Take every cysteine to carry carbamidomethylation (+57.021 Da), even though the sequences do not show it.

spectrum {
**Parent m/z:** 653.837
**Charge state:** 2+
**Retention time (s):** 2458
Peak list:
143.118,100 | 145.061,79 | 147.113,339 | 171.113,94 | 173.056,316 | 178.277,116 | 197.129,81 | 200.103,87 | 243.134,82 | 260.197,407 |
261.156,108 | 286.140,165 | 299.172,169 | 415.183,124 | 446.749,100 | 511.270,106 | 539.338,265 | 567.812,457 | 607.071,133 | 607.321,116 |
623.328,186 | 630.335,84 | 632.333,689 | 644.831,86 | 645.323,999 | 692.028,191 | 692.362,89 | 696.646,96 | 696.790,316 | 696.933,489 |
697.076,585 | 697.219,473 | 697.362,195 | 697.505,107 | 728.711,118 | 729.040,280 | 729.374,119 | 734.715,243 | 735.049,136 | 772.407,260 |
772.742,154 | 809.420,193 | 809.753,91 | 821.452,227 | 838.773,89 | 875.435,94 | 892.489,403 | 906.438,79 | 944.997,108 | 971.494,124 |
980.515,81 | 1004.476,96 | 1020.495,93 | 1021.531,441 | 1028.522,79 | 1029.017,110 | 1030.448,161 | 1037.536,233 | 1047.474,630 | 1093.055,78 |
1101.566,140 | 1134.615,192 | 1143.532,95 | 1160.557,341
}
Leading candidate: (carb)-ELEAFREELK
ID confidence: very likely, 90%
Other contenders: n/a
PTMs: carbamylation on the N-terminus
Theoretical neutral mass: 1305.6565 Da
Matched intensity: 43%
Bonds covered: 6 of 9
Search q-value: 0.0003
Stretches of unproven order: F5-E8
Ion assignments:
147.11: y1
260.20: y2
821.45: y6
892.49: y7
446.75: y7++
1021.53: y8
511.27: y8++
1134.62: y9
567.81: y9++
173.06: b1
286.14: b2
415.18: b3
1047.47: b8
1160.56: b9
1030.45: b8-NH3
1143.53: b9-NH3
145.06: a1
644.83: precursor-H2O++
645.32: precursor-NH3++
243.13: int. LE

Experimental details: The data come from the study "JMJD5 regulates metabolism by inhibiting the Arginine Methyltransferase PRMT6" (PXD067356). Organisms in this study: Homo sapiens and Mus musculus. Conditions of this sample: genotype: JMJD5 wild type. The peptides result from digestion with trypsin. The mass spectrometer used was Orbitrap Fusion Lumos, with HCD as the fragmentation method.